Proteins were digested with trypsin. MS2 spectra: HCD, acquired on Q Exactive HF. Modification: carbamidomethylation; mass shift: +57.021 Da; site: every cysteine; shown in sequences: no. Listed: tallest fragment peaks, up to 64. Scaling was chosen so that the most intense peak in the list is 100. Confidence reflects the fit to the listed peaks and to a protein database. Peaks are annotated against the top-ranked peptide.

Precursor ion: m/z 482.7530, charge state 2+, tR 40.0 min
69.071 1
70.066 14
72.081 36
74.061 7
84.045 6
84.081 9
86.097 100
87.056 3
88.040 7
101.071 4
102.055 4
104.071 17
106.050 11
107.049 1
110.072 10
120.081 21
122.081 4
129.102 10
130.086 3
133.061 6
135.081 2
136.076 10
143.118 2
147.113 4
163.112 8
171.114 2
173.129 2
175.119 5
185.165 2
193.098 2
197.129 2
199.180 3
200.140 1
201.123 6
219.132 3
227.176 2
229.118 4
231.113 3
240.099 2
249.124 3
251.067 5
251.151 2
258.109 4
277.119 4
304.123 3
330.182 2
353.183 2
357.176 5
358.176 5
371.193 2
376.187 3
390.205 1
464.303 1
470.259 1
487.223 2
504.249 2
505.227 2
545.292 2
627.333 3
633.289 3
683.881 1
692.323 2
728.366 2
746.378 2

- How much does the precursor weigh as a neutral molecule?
  The value is 963.491 Da, the product of (m/z − 1.00728) and 2.

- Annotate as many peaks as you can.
  y1 = 106.050; y2 = 219.132; b2 = 277.119; b3 = 376.187; b4 = 505.227; b5 = 633.289; b6 = 746.378; y1-H2O = 88.040; y2-H2O = 201.123; b3-H2O = 358.176; b4-H2O = 487.223; b6-H2O = 728.366; a1 = 102.055; a2 = 249.124; internal LL-CO = 199.180; internal LL = 227.176; internal VE = 229.118; internal EQ-H2O = 240.099; internal EQ = 258.109; internal EQL-H2O = 353.183; internal VEQ = 357.176; internal EQL = 371.193; internal VEQL = 470.259; internal FVEQ = 504.249; immonium V = 72.081; immonium E-H2O = 84.045; immonium L/I = 86.097; immonium Q = 101.071; immonium F = 120.081

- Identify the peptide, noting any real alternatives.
  EFVEQLLS (0.99)